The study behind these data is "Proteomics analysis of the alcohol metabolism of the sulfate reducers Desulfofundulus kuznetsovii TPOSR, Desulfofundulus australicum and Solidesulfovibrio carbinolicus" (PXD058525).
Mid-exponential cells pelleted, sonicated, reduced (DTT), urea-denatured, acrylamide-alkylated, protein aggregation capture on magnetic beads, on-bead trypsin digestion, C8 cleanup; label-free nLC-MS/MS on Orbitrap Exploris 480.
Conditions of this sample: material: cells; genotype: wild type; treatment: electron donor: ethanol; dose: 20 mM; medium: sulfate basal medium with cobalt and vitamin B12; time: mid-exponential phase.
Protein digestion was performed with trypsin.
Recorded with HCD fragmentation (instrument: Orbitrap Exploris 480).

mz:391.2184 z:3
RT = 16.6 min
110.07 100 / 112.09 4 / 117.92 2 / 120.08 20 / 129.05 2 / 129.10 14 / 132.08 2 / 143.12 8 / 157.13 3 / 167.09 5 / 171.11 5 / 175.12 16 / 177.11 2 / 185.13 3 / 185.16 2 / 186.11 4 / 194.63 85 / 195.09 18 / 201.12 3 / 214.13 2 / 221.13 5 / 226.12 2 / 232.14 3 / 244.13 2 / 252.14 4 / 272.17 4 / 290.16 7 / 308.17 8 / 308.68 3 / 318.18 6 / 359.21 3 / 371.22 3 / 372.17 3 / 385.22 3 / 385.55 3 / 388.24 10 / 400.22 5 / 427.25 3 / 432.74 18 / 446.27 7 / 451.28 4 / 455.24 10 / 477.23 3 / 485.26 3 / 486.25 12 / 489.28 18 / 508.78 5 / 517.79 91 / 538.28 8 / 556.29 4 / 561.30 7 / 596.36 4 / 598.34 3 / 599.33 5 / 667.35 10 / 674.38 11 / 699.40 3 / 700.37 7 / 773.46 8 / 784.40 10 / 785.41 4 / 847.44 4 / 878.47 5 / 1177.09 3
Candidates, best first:
1) HGLFTLN[+0.9840]GRR, secure
Modifications: deamidation on N7; Chemical formula: C51H82N18O14; Monoisotopic mass: 1170.6258 Da; Error: +6.5 ppm; Matched intensity: 79%; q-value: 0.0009; Protein match: Small ribosomal subunit protein uS4 (rpsD, A0A4P6HSP9); Order taken from the database: G8-R9
Ion assignments:
| m/z | ion |
|---|---|
| 110.07 | H immonium |
| 112.09 | R-17 immonium |
| 120.08 | F immonium |
| 143.12 | int GL-28 |
| 167.09 | a(2) |
| 171.11 | int GL |
| 175.12 | y(1) |
| 186.11 | y(3)-17^2 |
| 194.63 | y(3)^2 |
| 195.09 | b(2) |
| 214.13 | int GR |
| 252.14 | y(4)^2 |
| 290.16 | b(3)-18 |
| 308.17 | b(3) |
| 308.68 | y(5)^2 |
| 318.18 | int GLF |
| 359.21 | y(6)^2 |
| 371.22 | y(3)-17 |
| 385.22 | p-18^3 |
| 385.55 | p-18^3 M+1 |
| 388.24 | y(3) |
| 427.25 | a(4) |
| 432.74 | y(7)^2 |
| 455.24 | b(4) |
| 477.23 | int FTLN[+0.9840] |
| 485.26 | y(4)-18 |
| 486.25 | y(4)-17 |
| 489.28 | y(8)^2 |
| 508.78 | y(9)-18^2 |
| 517.79 | y(9)^2 |
| 538.28 | b(5)-18 |
| 556.29 | b(5) |
| 599.33 | y(5)-17 |
| 699.40 | y(6)-18 |
| 784.40 | b(7) |
| 847.44 | y(7)-17 |